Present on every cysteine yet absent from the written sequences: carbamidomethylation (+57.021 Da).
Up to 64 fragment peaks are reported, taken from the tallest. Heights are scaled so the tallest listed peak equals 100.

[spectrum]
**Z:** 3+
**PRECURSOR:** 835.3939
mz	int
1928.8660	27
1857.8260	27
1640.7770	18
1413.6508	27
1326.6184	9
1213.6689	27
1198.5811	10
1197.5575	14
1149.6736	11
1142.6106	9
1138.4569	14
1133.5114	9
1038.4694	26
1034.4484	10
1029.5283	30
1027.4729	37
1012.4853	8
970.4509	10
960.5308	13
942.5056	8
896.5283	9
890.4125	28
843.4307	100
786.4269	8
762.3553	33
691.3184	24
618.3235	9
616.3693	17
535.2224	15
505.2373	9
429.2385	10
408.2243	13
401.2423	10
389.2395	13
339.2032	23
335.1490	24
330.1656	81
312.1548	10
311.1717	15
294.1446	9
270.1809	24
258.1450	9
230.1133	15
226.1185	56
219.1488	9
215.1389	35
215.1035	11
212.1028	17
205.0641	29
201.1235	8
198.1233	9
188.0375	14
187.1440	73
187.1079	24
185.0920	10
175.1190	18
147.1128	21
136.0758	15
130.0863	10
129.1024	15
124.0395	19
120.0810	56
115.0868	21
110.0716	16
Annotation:
y1 +R: 175.12
y2 +C: 335.15
y4 +AE: 535.22
y6 +GV: 691.32
y7 +A: 762.36
y8 +Q: 890.41
y9 +H: 1027.47
y12 +EGL: 1326.62
y13 +S: 1413.65
y16 +GGL: 1640.78
y18 +GC: 1857.83
y19 +A: 1928.87
y20^2 +F: 1038.47
b2 +TL: 215.14
b3 +D: 330.17
y9-H2O^2: 505.24
b3-H2O: 312.15
b21-NH3^2: 1012.49
a2: 187.14
internal DV-CO: 187.11
internal LS: 201.12
internal DV: 215.10
internal GLS: 258.15
Imm-H: 110.07
Imm-F: 120.08
Best hit: TLDVFAGCGGLSEGLHQAGVAECR (99%)
PTMs: only the fixed ones
Theoretical neutral mass: 2503.1584 Da
Precursor mass error: +0.6 ppm
Explained intensity: 49%
Cleavages seen: 15 of 23
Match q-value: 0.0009
Order not shown by the fragments: T1-L2, G7-C8, G9-L11, E13-L15, G19-V20, A21-E22

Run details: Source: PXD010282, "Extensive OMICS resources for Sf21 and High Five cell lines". The study covers Spodoptera frugiperda and Trichoplusia ni. The sample: strain: Sf21; material: cells; extract: tryptic peptides, high pH reversed-phase prefractionated; method: MaxQuant Andromeda peak list, HCD FTMS. Proteolysis was carried out with trypsin. Charge deconvolution was applied to those fragments whose charge was readable.